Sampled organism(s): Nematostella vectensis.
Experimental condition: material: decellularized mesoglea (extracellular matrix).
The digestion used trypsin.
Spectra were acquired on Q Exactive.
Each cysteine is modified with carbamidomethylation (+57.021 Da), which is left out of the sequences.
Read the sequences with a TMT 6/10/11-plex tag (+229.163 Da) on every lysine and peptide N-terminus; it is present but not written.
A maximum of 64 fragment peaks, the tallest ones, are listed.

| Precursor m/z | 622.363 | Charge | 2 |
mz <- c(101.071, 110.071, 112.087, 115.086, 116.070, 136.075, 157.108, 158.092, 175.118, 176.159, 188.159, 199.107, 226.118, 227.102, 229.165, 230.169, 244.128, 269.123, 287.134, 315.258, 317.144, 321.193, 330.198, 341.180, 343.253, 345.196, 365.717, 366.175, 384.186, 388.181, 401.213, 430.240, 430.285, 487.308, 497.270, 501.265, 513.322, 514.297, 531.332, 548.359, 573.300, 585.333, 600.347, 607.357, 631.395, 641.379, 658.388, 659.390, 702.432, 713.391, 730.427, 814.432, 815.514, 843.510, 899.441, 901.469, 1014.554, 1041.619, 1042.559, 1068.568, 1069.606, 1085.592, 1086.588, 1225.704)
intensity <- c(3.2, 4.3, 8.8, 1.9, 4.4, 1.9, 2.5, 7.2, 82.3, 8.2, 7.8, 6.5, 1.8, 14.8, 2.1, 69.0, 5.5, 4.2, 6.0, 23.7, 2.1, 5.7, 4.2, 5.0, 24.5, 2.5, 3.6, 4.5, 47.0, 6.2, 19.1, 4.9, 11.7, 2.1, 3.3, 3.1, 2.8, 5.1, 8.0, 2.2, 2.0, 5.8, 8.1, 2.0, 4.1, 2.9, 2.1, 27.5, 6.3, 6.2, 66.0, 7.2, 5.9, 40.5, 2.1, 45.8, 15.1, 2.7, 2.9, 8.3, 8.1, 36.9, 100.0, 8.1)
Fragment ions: y_1 +R 175.118, y_3 +PE 401.213, y_4 +L 514.297, y_5 +A 585.333, y_6 +Q 713.391, y_7 +T 814.432, y_8 +S 901.469, b_1 +I 343.253, b_2 +S 430.285, b_3 +T 531.332, b_4 +Q 659.390, b_5 +A 730.427, b_6 +L 843.510, b_8 +PE 1069.606, y_1-H2O 157.108, y_1-NH3 158.092, y_2-NH3 287.134, y_3-NH3 384.186, y_4-NH3 497.270, b_3-H2O 513.322, b_4-H2O 641.379, a_1 315.258, a_4 631.395, a_5 702.432, a_6 815.514, PE-CO internal 199.107, PE internal 227.102, STQ internal 317.144, STQA internal 388.181, immonium Q 101.071, immonium R-NH3 112.087, intact tag 230.169
Peptide candidates:
* ISTQALPER (0.99)
Chemical formula: C51[13C]4H95N14[15N]O17; Matched intensity: 68%; Observed mass: 1242.711 Da